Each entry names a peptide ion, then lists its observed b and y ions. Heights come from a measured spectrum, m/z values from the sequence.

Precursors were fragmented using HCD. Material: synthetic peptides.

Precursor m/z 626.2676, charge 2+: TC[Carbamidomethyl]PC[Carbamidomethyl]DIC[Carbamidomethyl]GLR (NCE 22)
<peaks>
* mass=175.119; intensity=1; id=y1
* mass=262.086; intensity=48; id=b2
* mass=345.224; intensity=1; id=y3
* mass=495.728; intensity=88; id=y8++
* mass=505.255; intensity=2; id=y4
* mass=519.169; intensity=1; id=b4
* mass=575.744; intensity=7; id=y9++
* mass=618.339; intensity=2; id=y5
* mass=634.196; intensity=1; id=b5
* mass=733.366; intensity=3; id=y6
* mass=747.280; intensity=1; id=b6
* mass=893.397; intensity=2; id=y7
* mass=990.450; intensity=100; id=y8
* mass=1077.416; intensity=1; id=b9
</peaks>

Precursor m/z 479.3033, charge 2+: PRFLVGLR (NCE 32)
<peaks>
* mass=175.119; intensity=81; id=y1
* mass=254.161; intensity=39; id=b2
* mass=288.203; intensity=3; id=y2
* mass=335.705; intensity=2; id=b6++
* mass=345.224; intensity=16; id=y3
* mass=401.230; intensity=3; id=b3
* mass=430.777; intensity=21; id=y7++
* mass=444.293; intensity=19; id=y4
* mass=514.314; intensity=11; id=b4
* mass=557.377; intensity=19; id=y5
* mass=613.382; intensity=23; id=b5
* mass=670.404; intensity=45; id=b6
* mass=704.445; intensity=100; id=y6
* mass=783.488; intensity=45; id=b7
* mass=860.547; intensity=2; id=y7
</peaks>

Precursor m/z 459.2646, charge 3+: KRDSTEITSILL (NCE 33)
<peaks>
* mass=132.102; intensity=100; id=y1
* mass=244.135; intensity=1; id=b4++
* mass=245.186; intensity=29; id=y2
* mass=285.203; intensity=1; id=b2
* mass=294.659; intensity=1; id=b5++
* mass=359.180; intensity=7; id=b6++
* mass=400.230; intensity=2; id=b3
* mass=415.722; intensity=21; id=b7++
* mass=466.246; intensity=10; id=b8++
* mass=487.262; intensity=5; id=b4
* mass=509.762; intensity=35; id=b9++
* mass=566.304; intensity=8; id=b10++
* mass=588.310; intensity=2; id=b5
* mass=622.846; intensity=1; id=b11++
* mass=717.353; intensity=13; id=b6
* mass=830.437; intensity=15; id=b7
* mass=931.484; intensity=3; id=b8
* mass=1018.516; intensity=11; id=b9
* mass=1131.600; intensity=6; id=b10
</peaks>

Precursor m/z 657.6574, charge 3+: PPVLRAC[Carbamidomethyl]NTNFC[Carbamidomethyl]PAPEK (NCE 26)
<peaks>
* mass=147.113; intensity=8; id=y1
* mass=195.113; intensity=2; id=b2
* mass=276.155; intensity=2; id=y2
* mass=282.187; intensity=1; id=b5++
* mass=294.181; intensity=2; id=b3
* mass=373.208; intensity=31; id=y3
* mass=444.245; intensity=2; id=y4
* mass=454.742; intensity=1; id=b8++
* mass=505.266; intensity=3; id=b9++
* mass=541.298; intensity=13; id=y5
* mass=562.287; intensity=10; id=b10++
* mass=635.822; intensity=7; id=b11++
* mass=701.329; intensity=5; id=y6
* mass=715.837; intensity=15; id=b12++
* mass=764.363; intensity=2; id=b13++
* mass=782.853; intensity=3; id=y13++
* mass=799.882; intensity=16; id=b14++
* mass=839.395; intensity=8; id=y14++
* mass=848.397; intensity=6; id=y7
* mass=848.408; intensity=6; id=b15++
* mass=888.930; intensity=16; id=y15++
* mass=912.930; intensity=7; id=b16++
* mass=937.456; intensity=100; id=y16++
* mass=962.440; intensity=4; id=y8
* mass=1063.488; intensity=1; id=y9
* mass=1123.568; intensity=2; id=b10
* mass=1177.531; intensity=1; id=y10
* mass=1270.636; intensity=1; id=b11
</peaks>

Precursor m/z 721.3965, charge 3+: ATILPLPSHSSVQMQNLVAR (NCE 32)
<peaks>
* mass=173.092; intensity=9; id=b2
* mass=175.119; intensity=13; id=y1
* mass=246.156; intensity=6; id=y2
* mass=286.176; intensity=18; id=b3
* mass=399.260; intensity=7; id=b4
* mass=572.352; intensity=6; id=y5
* mass=685.354; intensity=18; id=y12++
* mass=700.410; intensity=7; id=y6
* mass=728.870; intensity=10; id=y13++
* mass=777.396; intensity=100; id=y14++
* mass=831.451; intensity=11; id=y7
* mass=833.938; intensity=8; id=y15++
* mass=882.465; intensity=55; id=y16++
* mass=939.007; intensity=14; id=y17++
* mass=959.509; intensity=11; id=y8
* mass=1058.578; intensity=7; id=y9
* mass=1145.609; intensity=19; id=y10
* mass=1232.642; intensity=21; id=y11
* mass=1369.700; intensity=8; id=y12
* mass=1456.733; intensity=6; id=y13
* mass=1553.785; intensity=6; id=y14
</peaks>

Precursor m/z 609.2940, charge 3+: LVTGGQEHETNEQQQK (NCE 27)
<peaks>
* mass=147.113; intensity=1; id=y1
* mass=213.160; intensity=17; id=b2
* mass=275.171; intensity=1; id=y2
* mass=314.207; intensity=2; id=b3
* mass=371.229; intensity=1; id=b4
* mass=403.230; intensity=1; id=y3
* mass=531.289; intensity=1; id=y4
* mass=571.265; intensity=1; id=y9++
* mass=635.787; intensity=1; id=y10++
* mass=660.331; intensity=1; id=y5
* mass=699.816; intensity=1; id=y11++
* mass=728.327; intensity=4; id=y12++
* mass=756.837; intensity=11; id=y13++
* mass=774.374; intensity=1; id=y6
* mass=776.355; intensity=1; id=b14++
* mass=807.361; intensity=100; id=y14++
* mass=856.895; intensity=7; id=y15++
* mass=875.422; intensity=1; id=y7
* mass=1004.464; intensity=1; id=y8
* mass=1141.523; intensity=1; id=y9
* mass=1270.566; intensity=1; id=y10
</peaks>

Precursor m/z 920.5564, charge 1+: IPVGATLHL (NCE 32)
<peaks>
* mass=211.144; intensity=10; id=b2
* mass=269.161; intensity=100; id=y2
* mass=310.213; intensity=7; id=b3
* mass=367.234; intensity=7; id=b4
* mass=382.245; intensity=25; id=y3
* mass=438.271; intensity=17; id=b5
* mass=483.293; intensity=22; id=y4
* mass=539.319; intensity=67; id=b6
* mass=554.330; intensity=9; id=y5
* mass=611.351; intensity=49; id=y6
* mass=652.403; intensity=34; id=b7
* mass=710.420; intensity=9; id=y7
* mass=789.462; intensity=56; id=b8
* mass=807.472; intensity=71; id=y8
</peaks>

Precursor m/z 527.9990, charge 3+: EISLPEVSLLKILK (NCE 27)
<peaks>
* mass=147.113; intensity=1; id=y1
* mass=243.134; intensity=2; id=b2
* mass=260.197; intensity=1; id=y2
* mass=307.734; intensity=1; id=y5++
* mass=330.166; intensity=1; id=b3
* mass=364.276; intensity=1; id=y6++
* mass=373.281; intensity=1; id=y3
* mass=407.792; intensity=1; id=y7++
* mass=443.250; intensity=1; id=b4
* mass=457.326; intensity=1; id=y8++
* mass=501.376; intensity=1; id=y4
* mass=521.847; intensity=1; id=y9++
* mass=540.303; intensity=1; id=b5
* mass=570.374; intensity=100; id=y10++
* mass=614.460; intensity=1; id=y5
* mass=626.916; intensity=4; id=y11++
* mass=669.345; intensity=1; id=b6
* mass=670.432; intensity=14; id=y12++
* mass=726.974; intensity=1; id=y13++
* mass=727.544; intensity=1; id=y6
* mass=814.576; intensity=4; id=y7
* mass=913.644; intensity=4; id=y8
* mass=1042.687; intensity=1; id=y9
* mass=1139.740; intensity=2; id=y10
</peaks>

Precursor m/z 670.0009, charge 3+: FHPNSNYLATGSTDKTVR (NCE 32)
<peaks>
* mass=175.119; intensity=12; id=y1
* mass=274.187; intensity=2; id=y2
* mass=285.135; intensity=100; id=b2
* mass=349.156; intensity=1; id=b6++
* mass=375.235; intensity=4; id=y3
* mass=382.187; intensity=1; id=b3
* mass=403.722; intensity=2; id=y7++
* mass=430.688; intensity=5; id=b7++
* mass=432.233; intensity=5; id=y8++
* mass=482.757; intensity=11; id=y9++
* mass=503.330; intensity=13; id=y4
* mass=518.275; intensity=7; id=y10++
* mass=618.357; intensity=4; id=y5
* mass=656.349; intensity=2; id=y12++
* mass=697.305; intensity=10; id=b6
* mass=719.405; intensity=4; id=y6
* mass=756.886; intensity=6; id=y14++
* mass=806.437; intensity=9; id=y7
* mass=813.908; intensity=5; id=y15++
* mass=860.369; intensity=23; id=b7
* mass=862.434; intensity=86; id=y16++
* mass=863.458; intensity=67; id=y8
* mass=964.506; intensity=33; id=y9
* mass=973.453; intensity=5; id=b8
* mass=1035.543; intensity=42; id=y10
* mass=1044.490; intensity=5; id=b9
* mass=1148.627; intensity=12; id=y11
* mass=1311.690; intensity=2; id=y12
</peaks>

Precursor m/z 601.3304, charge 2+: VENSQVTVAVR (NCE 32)
<peaks>
* mass=175.119; intensity=17; id=y1
* mass=229.118; intensity=57; id=b2
* mass=274.187; intensity=8; id=y2
* mass=343.161; intensity=14; id=b3
* mass=345.224; intensity=27; id=y3
* mass=386.737; intensity=1; id=y7++
* mass=430.193; intensity=8; id=b4
* mass=430.253; intensity=1; id=y8++
* mass=444.293; intensity=18; id=y4
* mass=487.275; intensity=2; id=y9++
* mass=545.341; intensity=95; id=y5
* mass=558.252; intensity=6; id=b5
* mass=644.409; intensity=86; id=y6
* mass=657.320; intensity=2; id=b6
* mass=772.468; intensity=45; id=y7
* mass=859.500; intensity=53; id=y8
* mass=973.543; intensity=100; id=y9
* mass=1102.585; intensity=13; id=y10
</peaks>

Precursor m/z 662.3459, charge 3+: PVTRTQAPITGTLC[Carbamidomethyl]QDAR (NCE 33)
<peaks>
* mass=175.119; intensity=12; id=y1
* mass=197.128; intensity=13; id=b2
* mass=246.156; intensity=71; id=y2
* mass=298.176; intensity=2; id=b3
* mass=325.140; intensity=7; id=y5++
* mass=342.195; intensity=22; id=b6++
* mass=361.183; intensity=10; id=y3
* mass=377.714; intensity=68; id=b7++
* mass=381.682; intensity=6; id=y6++
* mass=426.240; intensity=95; id=b8++
* mass=432.206; intensity=2; id=y7++
* mass=454.277; intensity=5; id=b4
* mass=460.716; intensity=1; id=y8++
* mass=482.782; intensity=12; id=b9++
* mass=489.242; intensity=19; id=y4
* mass=533.306; intensity=9; id=b10++
* mass=555.325; intensity=3; id=b5
* mass=561.817; intensity=4; id=b11++
* mass=612.341; intensity=2; id=b12++
* mass=616.309; intensity=5; id=y11++
* mass=649.272; intensity=70; id=y5
* mass=683.383; intensity=17; id=b6
* mass=754.421; intensity=100; id=b7
* mass=762.356; intensity=31; id=y6
* mass=844.431; intensity=1; id=y15++
* mass=851.473; intensity=3; id=b8
* mass=863.404; intensity=18; id=y7
* mass=894.955; intensity=13; id=y16++
* mass=920.425; intensity=50; id=y8
* mass=944.489; intensity=5; id=y17++
* mass=964.557; intensity=22; id=b9
* mass=1021.473; intensity=59; id=y9
* mass=1065.605; intensity=4; id=b10
* mass=1122.627; intensity=4; id=b11
* mass=1134.557; intensity=8; id=y10
* mass=1223.674; intensity=3; id=b12
* mass=1231.610; intensity=6; id=y11
* mass=1336.758; intensity=1; id=b13
</peaks>